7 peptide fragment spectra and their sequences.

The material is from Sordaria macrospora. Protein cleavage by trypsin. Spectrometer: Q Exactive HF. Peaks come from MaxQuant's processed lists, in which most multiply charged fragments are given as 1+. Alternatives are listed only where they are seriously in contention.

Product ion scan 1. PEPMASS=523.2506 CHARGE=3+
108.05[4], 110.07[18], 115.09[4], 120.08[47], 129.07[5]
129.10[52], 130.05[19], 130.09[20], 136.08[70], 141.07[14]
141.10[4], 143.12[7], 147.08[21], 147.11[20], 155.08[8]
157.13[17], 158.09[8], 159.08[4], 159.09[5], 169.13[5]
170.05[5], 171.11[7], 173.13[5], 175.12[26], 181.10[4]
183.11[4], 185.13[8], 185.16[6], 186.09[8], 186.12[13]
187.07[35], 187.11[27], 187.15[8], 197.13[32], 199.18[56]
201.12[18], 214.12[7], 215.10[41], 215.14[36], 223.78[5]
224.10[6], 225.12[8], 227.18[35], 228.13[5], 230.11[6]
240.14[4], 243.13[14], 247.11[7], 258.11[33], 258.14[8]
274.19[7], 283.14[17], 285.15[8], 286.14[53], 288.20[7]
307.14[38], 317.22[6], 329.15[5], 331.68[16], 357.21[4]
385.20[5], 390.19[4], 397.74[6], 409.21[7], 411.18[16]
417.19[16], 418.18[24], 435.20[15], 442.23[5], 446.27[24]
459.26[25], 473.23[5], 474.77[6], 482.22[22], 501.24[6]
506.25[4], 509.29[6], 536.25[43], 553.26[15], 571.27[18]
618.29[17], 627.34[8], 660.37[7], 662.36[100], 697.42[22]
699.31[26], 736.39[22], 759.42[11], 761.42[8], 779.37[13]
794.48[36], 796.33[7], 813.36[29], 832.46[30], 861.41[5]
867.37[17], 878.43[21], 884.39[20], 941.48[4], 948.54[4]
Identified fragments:
147.11 → y1 +K
307.14 → y2 +C[Carbamidomethyl]
435.20 → y3 +Q
536.25 → y4 +T
699.31 → y5 +Y
813.36 → y6 +N
884.39 → y7 +A
243.13 → b2 +EL
571.27 → b6
129.10 → y1-H2O
130.09 → y1-NH3
417.19 → y3-H2O
418.18 → y3-NH3
796.33 → y6-NH3
867.37 → y7-NH3
225.12 → b2-H2O
411.18 → b4-H2O
482.22 → b5-H2O
553.26 → b6-H2O
215.14 → a2
258.11 → internal-GEA
329.15 → internal-GEAA
385.20 → internal-EAAL
136.08 → Y immonium
Top hit: ELGEAALANYTQC[Carbamidomethyl]K (0.99)

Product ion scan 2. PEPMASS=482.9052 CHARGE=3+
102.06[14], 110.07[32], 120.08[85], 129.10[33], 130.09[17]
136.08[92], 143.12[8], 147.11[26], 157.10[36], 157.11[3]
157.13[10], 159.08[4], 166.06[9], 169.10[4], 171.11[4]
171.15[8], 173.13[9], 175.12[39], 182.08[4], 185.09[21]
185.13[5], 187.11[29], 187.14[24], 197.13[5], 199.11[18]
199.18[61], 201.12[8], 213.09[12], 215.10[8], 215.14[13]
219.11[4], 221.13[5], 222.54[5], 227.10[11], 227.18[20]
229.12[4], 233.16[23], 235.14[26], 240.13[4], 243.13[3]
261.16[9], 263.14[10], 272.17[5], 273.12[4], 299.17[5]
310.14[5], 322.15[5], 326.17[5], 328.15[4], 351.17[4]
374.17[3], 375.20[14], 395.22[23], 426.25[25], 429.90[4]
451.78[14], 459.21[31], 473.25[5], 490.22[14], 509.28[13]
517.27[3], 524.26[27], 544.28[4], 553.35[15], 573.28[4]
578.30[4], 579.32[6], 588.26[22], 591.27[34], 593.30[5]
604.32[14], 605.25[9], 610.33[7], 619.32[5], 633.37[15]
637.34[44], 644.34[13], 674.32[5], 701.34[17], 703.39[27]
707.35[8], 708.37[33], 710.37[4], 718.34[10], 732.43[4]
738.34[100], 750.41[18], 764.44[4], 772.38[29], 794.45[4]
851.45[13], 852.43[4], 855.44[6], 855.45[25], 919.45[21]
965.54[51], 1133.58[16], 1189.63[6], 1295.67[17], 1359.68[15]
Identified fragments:
175.12 → y1 +R
322.15 → y2 +M[Oxidation]
459.21 → y3 +H
588.26 → y4 +E
701.34 → y5 +L
351.17 → y5^2
772.38 → y6 +A
919.45 → y7 +F
1133.58 → y9 +TL
1359.68 → y11 +PE
185.09 → b2 +SP
395.22 → y3-CH4SO
524.26 → y4-CH4SO
637.34 → y5-CH4SO
855.45 → y7-CH4SO
1295.67 → y11-CH4SO
157.10 → a2
328.15 → internal-PET
102.06 → E immonium
110.07 → H immonium
120.08 → F immonium
Top hit: SPETLFALEHM[Oxidation]R (0.99)

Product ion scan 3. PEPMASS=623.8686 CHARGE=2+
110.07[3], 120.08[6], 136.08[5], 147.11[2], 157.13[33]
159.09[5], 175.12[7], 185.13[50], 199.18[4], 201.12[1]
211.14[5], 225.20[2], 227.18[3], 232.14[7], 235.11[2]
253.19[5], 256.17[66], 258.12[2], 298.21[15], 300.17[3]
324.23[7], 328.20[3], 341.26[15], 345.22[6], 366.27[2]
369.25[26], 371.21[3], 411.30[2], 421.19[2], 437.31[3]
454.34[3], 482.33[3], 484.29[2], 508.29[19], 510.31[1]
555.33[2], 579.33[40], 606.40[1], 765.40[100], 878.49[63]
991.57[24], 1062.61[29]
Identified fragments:
175.12 → y1 +R
232.14 → y2 +G
345.22 → y3 +L
508.29 → y4 +Y
579.33 → y5 +A
765.40 → y6 +W
878.49 → y7 +L
991.57 → y8 +L
1062.61 → y9 +A
185.13 → b2 +AL
256.17 → b3 +A
369.25 → b4 +L
482.33 → b5 +L
328.20 → y3-NH3
157.13 → a2
341.26 → a4
454.34 → a5
199.18 → internal-LL-CO
227.18 → internal-LL
235.11 → internal-AY
258.12 → internal-WA
298.21 → internal-LAL
300.17 → internal-LW
371.21 → internal-LWA
411.30 → internal-LALL
421.19 → internal-WAY
484.29 → internal-ALLW
136.08 → Y immonium
159.09 → W immonium
Top hit: ALALLWAYLGR (0.99)

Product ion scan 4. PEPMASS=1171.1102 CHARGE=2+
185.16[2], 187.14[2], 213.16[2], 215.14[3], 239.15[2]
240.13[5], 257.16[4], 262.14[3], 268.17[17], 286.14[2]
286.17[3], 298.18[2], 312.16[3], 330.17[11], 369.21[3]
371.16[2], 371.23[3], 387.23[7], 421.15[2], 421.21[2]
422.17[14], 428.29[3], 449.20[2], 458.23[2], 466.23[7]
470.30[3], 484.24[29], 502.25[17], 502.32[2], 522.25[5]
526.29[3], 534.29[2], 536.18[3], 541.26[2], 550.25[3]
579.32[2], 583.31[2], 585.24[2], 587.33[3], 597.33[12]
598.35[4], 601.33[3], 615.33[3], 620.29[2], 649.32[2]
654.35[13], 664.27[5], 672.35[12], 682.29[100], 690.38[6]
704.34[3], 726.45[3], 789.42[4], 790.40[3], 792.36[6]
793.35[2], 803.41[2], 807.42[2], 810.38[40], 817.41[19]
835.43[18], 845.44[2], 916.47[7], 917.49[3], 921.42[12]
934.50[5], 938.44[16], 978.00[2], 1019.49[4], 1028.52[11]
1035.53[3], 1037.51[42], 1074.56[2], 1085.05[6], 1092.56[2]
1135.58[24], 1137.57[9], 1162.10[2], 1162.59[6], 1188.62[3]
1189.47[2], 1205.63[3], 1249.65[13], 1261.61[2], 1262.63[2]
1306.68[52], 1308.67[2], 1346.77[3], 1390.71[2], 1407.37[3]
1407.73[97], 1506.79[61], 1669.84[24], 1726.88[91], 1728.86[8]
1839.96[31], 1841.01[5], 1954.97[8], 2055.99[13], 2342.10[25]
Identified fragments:
262.14 → y2 +DK
422.17 → y3 +C[Carbamidomethyl]
585.24 → y4 +Y
682.29 → y5 +P
810.38 → y6 +K
938.44 → y7 +Q
1037.51 → y8 +V
1249.65 → y10 +LV
1306.68 → y11 +G
1407.73 → y12 +T
1506.79 → y13 +V
1669.84 → y14 +Y
1726.88 → y15 +G
1839.96 → y16 +L
1954.97 → y17 +D
978.00 → y17^2
1028.52 → y18^2 +T
1085.05 → y19^2 +I
1135.58 → y20^2 +T
286.17 → b3 +ATI
387.23 → b4 +T
502.25 → b5 +D
615.33 → b6 +L
672.35 → b7 +G
835.43 → b8 +Y
934.50 → b9 +V
1035.53 → b10 +T
1092.56 → b11 +G
1205.63 → b12 +L
664.27 → y5-H2O
792.36 → y6-H2O
793.35 → y6-NH3
921.42 → y7-NH3
1019.49 → y8-H2O
1390.71 → y12-NH3
268.17 → b3-H2O
369.21 → b4-H2O
484.24 → b5-H2O
597.33 → b6-H2O
654.35 → b7-H2O
817.41 → b8-H2O
916.47 → b9-H2O
1074.56 → b11-H2O
807.42 → a8
1162.10 → precursor-H2O^2
1162.59 → precursor-NH3^2
185.16 → internal-LV-CO
187.14 → internal-TI-CO
213.16 → internal-LV
215.14 → internal-TI
257.16 → internal-QK
286.14 → internal-DLG
312.16 → internal-ITD-H2O
330.17 → internal-ITD
371.23 → internal-VTGL
421.15 → internal-PYC[Carbamidomethyl]
421.21 → internal-GYVT
449.20 → internal-DLGY
536.18 → internal-PYC[Carbamidomethyl]D
Top hit: ATITDLGYVTGLVVQKPYC[Carbamidomethyl]DK (0.99)

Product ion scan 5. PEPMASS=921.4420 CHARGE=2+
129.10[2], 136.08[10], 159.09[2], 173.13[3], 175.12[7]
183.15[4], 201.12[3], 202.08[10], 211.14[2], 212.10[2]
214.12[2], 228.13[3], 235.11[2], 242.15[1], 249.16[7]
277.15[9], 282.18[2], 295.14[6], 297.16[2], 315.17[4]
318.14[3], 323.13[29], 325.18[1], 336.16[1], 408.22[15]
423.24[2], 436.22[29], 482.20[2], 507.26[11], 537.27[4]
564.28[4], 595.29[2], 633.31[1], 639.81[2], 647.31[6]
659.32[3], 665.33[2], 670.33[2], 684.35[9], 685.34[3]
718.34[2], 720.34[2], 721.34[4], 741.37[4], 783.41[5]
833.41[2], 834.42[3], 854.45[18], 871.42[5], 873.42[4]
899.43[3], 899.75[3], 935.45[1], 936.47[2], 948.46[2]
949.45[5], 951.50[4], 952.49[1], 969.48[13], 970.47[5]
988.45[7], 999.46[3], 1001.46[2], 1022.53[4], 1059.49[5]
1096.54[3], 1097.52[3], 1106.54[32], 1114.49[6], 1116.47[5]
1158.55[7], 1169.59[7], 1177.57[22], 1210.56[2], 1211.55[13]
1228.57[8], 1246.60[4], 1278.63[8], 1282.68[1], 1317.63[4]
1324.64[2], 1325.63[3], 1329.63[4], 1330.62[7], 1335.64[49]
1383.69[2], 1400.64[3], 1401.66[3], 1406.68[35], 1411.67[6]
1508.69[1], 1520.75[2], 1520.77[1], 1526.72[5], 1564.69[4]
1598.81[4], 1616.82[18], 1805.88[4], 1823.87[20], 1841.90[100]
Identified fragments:
175.12 → y1 +R
423.24 → y3 +TF
537.27 → y4 +N
684.35 → y5 +F
783.41 → y6 +V
854.45 → y7 +A
969.48 → y8 +D
1106.54 → y9 +H
1177.57 → y10 +A
1278.63 → y11 +T
639.81 → y11^2
1335.64 → y12 +G
1406.68 → y13 +A
1616.82 → y15 +PL
323.13 → b3 +[Gln->pyro-Glu]-QNP
436.22 → b4 +L
507.26 → b5 +A
564.28 → b6 +G
665.33 → b7 +T
873.42 → b9 +AH
988.45 → b10 +D
1059.49 → b11 +A
1158.55 → b12 +V
1317.63 → y12-H2O
659.32 → y12-H2O^2
1598.81 → y15-H2O
647.31 → b7-H2O
1401.66 → b14-H2O
295.14 → a3
408.22 → a4
1841.90 → precursor
183.15 → internal-PL-CO
211.14 → internal-PL
212.10 → internal-NP
242.15 → internal-LAG
282.18 → internal-PLA
325.18 → internal-NPL
Top hit: [Gln->pyro-Glu]-QNPLAGTAHDAVFNTFR (0.90)

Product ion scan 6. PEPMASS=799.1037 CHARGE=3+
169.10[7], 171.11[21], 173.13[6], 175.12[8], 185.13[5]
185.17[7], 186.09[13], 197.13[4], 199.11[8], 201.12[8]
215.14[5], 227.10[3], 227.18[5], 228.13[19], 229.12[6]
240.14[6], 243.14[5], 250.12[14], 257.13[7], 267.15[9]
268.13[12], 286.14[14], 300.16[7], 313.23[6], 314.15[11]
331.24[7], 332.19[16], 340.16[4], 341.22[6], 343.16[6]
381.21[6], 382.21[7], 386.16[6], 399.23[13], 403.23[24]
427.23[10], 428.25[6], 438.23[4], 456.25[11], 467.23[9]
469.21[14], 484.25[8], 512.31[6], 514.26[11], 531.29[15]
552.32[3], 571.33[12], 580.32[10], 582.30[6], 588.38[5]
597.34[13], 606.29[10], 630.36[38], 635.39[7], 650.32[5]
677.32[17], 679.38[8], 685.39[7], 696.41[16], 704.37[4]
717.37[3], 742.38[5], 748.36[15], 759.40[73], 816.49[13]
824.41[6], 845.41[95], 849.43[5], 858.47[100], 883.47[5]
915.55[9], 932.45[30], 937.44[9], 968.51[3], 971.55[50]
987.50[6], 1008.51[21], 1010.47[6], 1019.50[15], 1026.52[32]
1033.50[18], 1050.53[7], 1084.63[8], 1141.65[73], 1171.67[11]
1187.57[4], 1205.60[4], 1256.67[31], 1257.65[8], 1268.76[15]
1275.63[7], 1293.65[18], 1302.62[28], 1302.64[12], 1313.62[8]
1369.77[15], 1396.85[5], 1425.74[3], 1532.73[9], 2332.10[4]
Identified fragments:
332.19 → y3 +GQK
403.23 → y4 +A
531.29 → y5 +Q
630.36 → y6 +V
759.40 → y7 +E
858.47 → y8 +V
971.55 → y9 +L
1171.67 → y11 +SL
1369.77 → y13 +PT
685.39 → y13^2
186.09 → b2 +NA
257.13 → b3 +A
314.15 → b4 +G
427.23 → b5 +L
484.25 → b6 +G
597.34 → b7 +L
696.41 → b8 +V
1026.52 → b12
514.26 → y5-NH3
742.38 → y7-NH3
467.23 → b6-NH3
580.32 → b7-NH3
679.38 → b8-NH3
1008.51 → b12-H2O
1293.65 → b15-H2O
171.11 → internal-GL
173.13 → internal-SL-CO
199.11 → internal-TP
201.12 → internal-SL
227.18 → internal-LL
228.13 → internal-VQ
229.12 → internal-VE
268.13 → internal-PTS-H2O
286.14 → internal-PTS
300.16 → internal-TPT
341.22 → internal-GLGL
456.25 → internal-VEVQ
512.31 → internal-PTSLL
Top hit: NAAGLGLVGDGTPTSLLVEVQAGQK (0.90)

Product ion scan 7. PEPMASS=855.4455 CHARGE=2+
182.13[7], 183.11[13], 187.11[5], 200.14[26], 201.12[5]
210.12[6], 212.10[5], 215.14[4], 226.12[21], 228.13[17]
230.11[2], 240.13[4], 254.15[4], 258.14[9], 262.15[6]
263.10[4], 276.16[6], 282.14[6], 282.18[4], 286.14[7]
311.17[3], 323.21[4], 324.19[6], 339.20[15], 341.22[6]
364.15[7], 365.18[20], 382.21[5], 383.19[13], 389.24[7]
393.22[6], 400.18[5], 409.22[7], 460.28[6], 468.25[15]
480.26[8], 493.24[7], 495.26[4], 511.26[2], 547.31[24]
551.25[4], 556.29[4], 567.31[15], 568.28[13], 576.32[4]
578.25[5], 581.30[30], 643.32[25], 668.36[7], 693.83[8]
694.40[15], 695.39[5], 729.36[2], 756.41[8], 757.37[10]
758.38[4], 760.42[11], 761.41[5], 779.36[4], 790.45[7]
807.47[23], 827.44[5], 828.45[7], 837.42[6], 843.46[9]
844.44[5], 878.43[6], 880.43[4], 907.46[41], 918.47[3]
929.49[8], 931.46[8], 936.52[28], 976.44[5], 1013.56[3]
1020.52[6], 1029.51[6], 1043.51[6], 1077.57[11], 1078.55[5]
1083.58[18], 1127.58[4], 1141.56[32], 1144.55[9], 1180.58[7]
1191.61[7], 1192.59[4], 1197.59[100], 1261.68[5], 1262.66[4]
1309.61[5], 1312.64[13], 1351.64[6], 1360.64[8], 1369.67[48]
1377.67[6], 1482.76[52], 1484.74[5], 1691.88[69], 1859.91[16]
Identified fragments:
262.15 → y2 +SR
409.22 → y3 +F
480.26 → y4 +A
581.30 → y5 +T
807.47 → y7 +LI
936.52 → y8 +E
1083.58 → y9 +F
1312.64 → y11 +DN
1369.67 → y12 +G
1482.76 → y13 +L
228.13 → b2 +QV
341.22 → b3 +L
790.45 → y7-NH3
210.12 → b2-H2O
323.21 → b3-H2O
324.19 → b3-NH3
495.26 → b5-H2O
200.14 → a2
286.14 → internal-LGD
400.18 → internal-LGDN
Top hit: QVLGDNFELITAFSR (0.99)